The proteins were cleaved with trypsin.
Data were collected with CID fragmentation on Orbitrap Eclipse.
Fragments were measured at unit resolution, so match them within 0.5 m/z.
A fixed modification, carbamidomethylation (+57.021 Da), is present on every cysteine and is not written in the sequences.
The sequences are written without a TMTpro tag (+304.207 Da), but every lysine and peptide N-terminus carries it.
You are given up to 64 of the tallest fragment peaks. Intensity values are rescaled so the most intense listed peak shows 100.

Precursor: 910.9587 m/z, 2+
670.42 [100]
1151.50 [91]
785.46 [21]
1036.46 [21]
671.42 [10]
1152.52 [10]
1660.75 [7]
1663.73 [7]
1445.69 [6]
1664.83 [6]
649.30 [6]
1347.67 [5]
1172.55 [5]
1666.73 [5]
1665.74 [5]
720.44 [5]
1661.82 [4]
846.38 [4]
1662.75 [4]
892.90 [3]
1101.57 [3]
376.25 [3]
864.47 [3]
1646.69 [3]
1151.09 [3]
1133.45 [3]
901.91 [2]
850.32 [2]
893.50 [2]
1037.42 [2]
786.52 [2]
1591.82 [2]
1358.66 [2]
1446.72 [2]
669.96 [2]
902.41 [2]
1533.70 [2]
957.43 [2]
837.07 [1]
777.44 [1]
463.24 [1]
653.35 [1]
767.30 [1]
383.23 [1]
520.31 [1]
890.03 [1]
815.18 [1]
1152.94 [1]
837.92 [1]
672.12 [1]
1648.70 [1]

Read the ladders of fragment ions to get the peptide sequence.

Neutral mass 1819.903 Da (precursor m/z 910.9587, 2+).

y ions in order from the C-terminus, measured from water plus a proton (19.018):
y? 670.42: +651.40 = a gap of unknown composition
y? 785.46: +115.04 = D
y? 1101.57: +316.11 = maybe C(+57.02) + R; order not shown
y? 1172.55: +70.98 = A
y? 1445.69: +273.14 = maybe C(+57.02) + L/I, or S + W; order not shown
Step from the final y ion to the whole peptide (MH+): 375.22 = A with the terminal +304.21

b ions read from the N-terminal end; the starting point is a proton (1.007):
b1 376.25: +375.24 = A with the terminal +304.21
b2 463.24: +86.99 = S
b3 520.31: +57.07 = G
b4 649.30: +128.99 = E
b5 720.44: +71.14 = A
b6 777.44: +57.00 = G
b7 864.47: +87.03 = S
b9 1036.46: +171.99 = maybe A + T, or D + G; order not shown
b10 1151.50: +115.04 = D
b12 1347.67: +196.17 = maybe P + V; order not shown
b13 1533.70: +186.03 = W
b14 1646.69: +112.99 = L/I
The gap from the last b ion to the whole peptide (MH+, less water) is 156.21, which corresponds to R

Sequence with mass gaps: ASGEAGS[gap 171.99]D[gap 196.17]WLR. Any L could be I.

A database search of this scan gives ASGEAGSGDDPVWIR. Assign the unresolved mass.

The gap of 171.99 is GD, calculated 172.048.
The gap of 196.17 is PV, calculated 196.121.
Calculated mass 1819.903 Da; observed 1819.903 Da.

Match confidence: 99%
Peak labels: 376.25: b1, 463.24: b2, 520.31: b3, 649.30: b4, 670.42: y5, 671.42: y5 isotope, 720.44: b5, 777.44: b6, 785.46: y6, 786.52: y6 isotope, 846.38: b7-H2O, 864.47: b7, 893.50: a8, 901.91: prec-H2O²⁺, 1036.46: b9, 1037.42: b9 isotope, 1101.57: y10, 1133.45: b10-H2O, 1151.50: b10, 1152.52: b10 isotope, 1172.55: y11, 1347.67: b12, 1445.69: y14, 1446.72: y14 isotope, 1533.70: b13, 1646.69: b14